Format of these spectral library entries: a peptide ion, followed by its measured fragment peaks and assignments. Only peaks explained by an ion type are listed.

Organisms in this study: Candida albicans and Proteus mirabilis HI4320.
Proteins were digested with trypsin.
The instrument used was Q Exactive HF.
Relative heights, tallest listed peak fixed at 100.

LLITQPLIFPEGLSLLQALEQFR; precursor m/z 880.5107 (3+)
#1 120.0812,42 [immonium F]
#2 175.1190,49 [y1]
#3 183.1498,32 [int(PL-CO)]
#4 197.1273,14 [int(IT-H2O)]
#5 199.1077,22 [int(PE-CO)]
#6 199.1804,60 [a2]
#7 211.1441,53 [int(PL)]
#8 215.1408,23 [int(IT)]
#9 226.1195,34 [int(QP)]
#10 227.1027,28 [int(PE)]
#11 227.1751,93 [b2]
#12 230.1138,24 [int(TQ)]
#13 284.1241,55 [int(PEG)]
#14 305.1605,16 [y2-NH3]
#15 322.1884,28 [y2]
#16 324.2286,42 [int(PLI)]
#17 325.1878,22 [int(ITQ-H2O)]
#18 339.2030,18 [int(QPL)]
#19 343.1967,26 [int(ITQ)]
#20 397.2105,16 [int(PEGL)]
#21 450.2476,54 [y3]
#22 456.2840,23 [int(LITQ)]
#23 471.2983,15 [int(PLIF)]
#24 569.3725,15 [b5]
#25 579.2917,72 [y4]
#26 692.3724,64 [y5]
#27 763.4067,85 [y6]
#28 874.4438,38 [y7-NH3]
#29 891.4678,100 [y7]
#30 1004.5533,46 [y8]
#31 1117.6456,20 [y9]
#32 1204.6682,28 [y10]
Certainty: firm, 99%